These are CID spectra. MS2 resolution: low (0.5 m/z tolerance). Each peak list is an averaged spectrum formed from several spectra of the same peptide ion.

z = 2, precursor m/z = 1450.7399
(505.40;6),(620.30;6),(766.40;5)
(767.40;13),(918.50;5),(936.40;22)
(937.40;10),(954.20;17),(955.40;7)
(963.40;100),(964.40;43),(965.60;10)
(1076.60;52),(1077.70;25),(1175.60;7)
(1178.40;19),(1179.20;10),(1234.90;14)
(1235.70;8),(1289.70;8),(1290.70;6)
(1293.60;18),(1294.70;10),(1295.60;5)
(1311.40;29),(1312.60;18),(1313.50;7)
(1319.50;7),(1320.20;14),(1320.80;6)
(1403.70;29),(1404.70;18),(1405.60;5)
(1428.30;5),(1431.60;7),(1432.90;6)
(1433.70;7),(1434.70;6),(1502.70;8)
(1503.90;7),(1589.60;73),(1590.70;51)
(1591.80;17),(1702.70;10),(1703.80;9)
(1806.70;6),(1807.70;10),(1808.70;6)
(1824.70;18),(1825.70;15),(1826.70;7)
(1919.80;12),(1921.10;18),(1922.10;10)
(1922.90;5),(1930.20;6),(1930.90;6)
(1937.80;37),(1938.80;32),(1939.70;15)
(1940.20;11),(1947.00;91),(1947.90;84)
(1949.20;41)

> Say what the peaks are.
y5+ 620.30
y6+ 767.40
b9-H2O+ 936.40
b9-H2O+ isotope 937.40
b9+ 954.20
y8+ 963.40
y8+ isotope 964.40
y9+ 1076.60
y9+ isotope 1077.70
y10+ 1175.60
y21++ 1178.40
y22++ 1234.90
y11+ 1289.70
y11+ isotope 1290.70
b12-H2O+ 1293.60
b12-H2O+ isotope 1294.70
b12+ 1311.40
b12+ isotope 1312.60
y24++ 1319.50
y12+ 1403.70
y12+ isotope 1404.70
y13+ 1502.70
y14+ 1589.60
y14+ isotope 1590.70
y15+ 1702.70
y15+ isotope 1703.80
b17-H2O+ 1806.70
b17-NH3+ 1807.70
b17-NH3+ isotope 1808.70
b17+ 1824.70
b17+ isotope 1825.70
b18-H2O+ 1919.80
b18+ 1937.80
b18+ isotope 1938.80
y17+ 1947.00
y17+ isotope 1947.90

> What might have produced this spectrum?
FDGILGMGYPFISVNNVLPVFDNLMK (high, 99%)

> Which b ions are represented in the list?
b9, b12, b17 and b18.

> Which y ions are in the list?
y5, y6, y8, y9, y10, y11, y12, y13, y14, y15, y17, y21, y22 and y24.

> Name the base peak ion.
The ion y8+ accounts for m/z 963.40: the last 8 residues (PVFDNLMK), charge 1+.

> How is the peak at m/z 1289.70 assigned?
The peak at m/z 1289.70 is y11+: the last 11 residues (NVLPVFDNLMK), charge 1+.